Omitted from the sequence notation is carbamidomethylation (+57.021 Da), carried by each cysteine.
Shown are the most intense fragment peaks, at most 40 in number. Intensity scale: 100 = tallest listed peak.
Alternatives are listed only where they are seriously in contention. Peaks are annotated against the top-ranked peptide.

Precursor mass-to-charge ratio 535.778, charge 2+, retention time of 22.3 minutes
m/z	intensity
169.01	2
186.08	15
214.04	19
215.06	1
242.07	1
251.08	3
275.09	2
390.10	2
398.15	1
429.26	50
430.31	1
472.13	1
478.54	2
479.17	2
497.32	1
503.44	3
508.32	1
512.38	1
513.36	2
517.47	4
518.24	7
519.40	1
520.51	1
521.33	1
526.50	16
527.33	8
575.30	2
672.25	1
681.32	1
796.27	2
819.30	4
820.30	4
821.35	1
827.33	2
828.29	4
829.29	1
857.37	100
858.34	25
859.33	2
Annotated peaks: y8 (857.37), y8++ (429.26), b2 +NV (214.04), a2 (186.08), precursor-H2O++ (526.50), y8 iso1 (858.34)
First choice: NVPADALDQK
Estimated probability: 99%
Chemical formula: C45H75N13O17
Intensity explained: 75%
Bonds covered: 1 of 9
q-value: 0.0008
Order taken from the database: N1-V2, P3-K10

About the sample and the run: These are CID spectra acquired on Orbitrap Fusion ETD. Fragment tolerance: 0.5 m/z. The sample consists of synthetic peptides.